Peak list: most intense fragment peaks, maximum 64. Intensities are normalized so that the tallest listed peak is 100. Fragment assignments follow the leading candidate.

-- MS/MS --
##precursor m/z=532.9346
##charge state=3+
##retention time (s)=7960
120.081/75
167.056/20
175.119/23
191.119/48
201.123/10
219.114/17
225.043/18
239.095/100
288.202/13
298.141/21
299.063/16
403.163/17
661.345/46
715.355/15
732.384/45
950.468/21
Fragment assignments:
y1+: 175.119
y2+: 288.202
y5+: 661.345
y6+: 732.384
y8+: 950.468
b2+: 219.114
y6-NH3+: 715.355
b4-H2O+: 403.163
a2+: 191.119
int. SI: 201.123
imm. F: 120.081
Proposed sequence: AFDSILSMAQNMLR - highly likely, 90%
Modified residues: none
Calculated monoisotopic mass: 1595.7800 Da
Mass error: +1.2 ppm
Backbone bonds with an ion: 6 of 13
From protein: Endonuclease (Pden_2088, A1B3T6)
Residues: 8-21
Protein's organism: Paracoccus denitrificans

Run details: Taxonomy: Paracoccus denitrificans PD1222. Recorded for this sample: strain: PD1222; material: cells; time: mid-exponential phase; extract: SDS lysate, tryptic peptides (SP3). Digestion of the proteins employed trypsin. Instrument used: Q Exactive.